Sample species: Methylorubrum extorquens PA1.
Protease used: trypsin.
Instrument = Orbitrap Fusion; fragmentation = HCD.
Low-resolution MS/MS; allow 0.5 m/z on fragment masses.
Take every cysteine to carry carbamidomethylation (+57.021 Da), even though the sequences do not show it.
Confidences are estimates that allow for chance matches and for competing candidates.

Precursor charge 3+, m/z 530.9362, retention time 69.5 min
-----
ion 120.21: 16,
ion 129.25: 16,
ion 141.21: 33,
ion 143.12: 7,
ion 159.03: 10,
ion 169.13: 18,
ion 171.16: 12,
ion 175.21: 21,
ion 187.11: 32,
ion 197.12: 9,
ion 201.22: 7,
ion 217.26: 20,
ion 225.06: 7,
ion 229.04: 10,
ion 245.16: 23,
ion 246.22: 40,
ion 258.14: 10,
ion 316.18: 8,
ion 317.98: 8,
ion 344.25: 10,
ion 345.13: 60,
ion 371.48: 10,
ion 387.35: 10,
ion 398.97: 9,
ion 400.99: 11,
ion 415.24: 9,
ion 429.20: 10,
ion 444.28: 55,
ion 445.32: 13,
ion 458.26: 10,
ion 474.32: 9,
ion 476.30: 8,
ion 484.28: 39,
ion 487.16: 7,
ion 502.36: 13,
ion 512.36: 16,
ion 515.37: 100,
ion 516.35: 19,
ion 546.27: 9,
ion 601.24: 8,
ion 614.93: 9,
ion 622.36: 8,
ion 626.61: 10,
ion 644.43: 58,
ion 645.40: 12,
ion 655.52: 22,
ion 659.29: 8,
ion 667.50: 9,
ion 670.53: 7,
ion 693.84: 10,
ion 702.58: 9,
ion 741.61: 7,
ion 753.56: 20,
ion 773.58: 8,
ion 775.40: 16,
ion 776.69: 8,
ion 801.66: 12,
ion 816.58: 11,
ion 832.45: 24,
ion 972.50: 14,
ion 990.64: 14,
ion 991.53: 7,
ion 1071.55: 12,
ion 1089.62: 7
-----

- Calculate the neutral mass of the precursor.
  1589.787 Da, obtained as 3 × (m/z − 1.00728).

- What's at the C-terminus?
  Arginine, symbol R.

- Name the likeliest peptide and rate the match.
  ADAPFVGTGMEAVVAR (0.99)

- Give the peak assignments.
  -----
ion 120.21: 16 immonium F,
ion 129.25: 16 unknown,
ion 141.21: 33 unknown,
ion 143.12: 7 unknown,
ion 159.03: 10 a2,
ion 169.13: 18 b2-H2O,
ion 171.16: 12 unknown,
ion 175.21: 21 y1,
ion 187.11: 32 b2,
ion 197.12: 9 unknown,
ion 201.22: 7 unknown,
ion 217.26: 20 unknown,
ion 225.06: 7 unknown,
ion 229.04: 10 unknown,
ion 245.16: 23 unknown,
ion 246.22: 40 y2,
ion 258.14: 10 b3,
ion 316.18: 8 unknown,
ion 317.98: 8 unknown,
ion 344.25: 10 unknown,
ion 345.13: 60 y3,
ion 371.48: 10 unknown,
ion 387.35: 10 unknown,
ion 398.97: 9 unknown,
ion 400.99: 11 unknown,
ion 415.24: 9 unknown,
ion 429.20: 10 unknown,
ion 444.28: 55 y4,
ion 445.32: 13 y4 isotope,
ion 458.26: 10 y9-H2O++,
ion 474.32: 9 b10++,
ion 476.30: 8 unknown,
ion 484.28: 39 b5-H2O,
ion 487.16: 7 unknown,
ion 502.36: 13 b5,
ion 512.36: 16 unknown,
ion 515.37: 100 y5,
ion 516.35: 19 y5 isotope,
ion 546.27: 9 unknown,
ion 601.24: 8 b6,
ion 614.93: 9 b13-H2O++,
ion 622.36: 8 unknown,
ion 626.61: 10 unknown,
ion 644.43: 58 y6,
ion 645.40: 12 y6 isotope,
ion 655.52: 22 unknown,
ion 659.29: 8 unknown,
ion 667.50: 9 y13++,
ion 670.53: 7 unknown,
ion 693.84: 10 unknown,
ion 702.58: 9 unknown,
ion 741.61: 7 unknown,
ion 753.56: 20 unknown,
ion 773.58: 8 unknown,
ion 775.40: 16 y7,
ion 776.69: 8 unknown,
ion 801.66: 12 unknown,
ion 816.58: 11 unknown,
ion 832.45: 24 y8,
ion 972.50: 14 y10-H2O,
ion 990.64: 14 y10,
ion 991.53: 7 y10 isotope,
ion 1071.55: 12 y11-H2O,
ion 1089.62: 7 y11
-----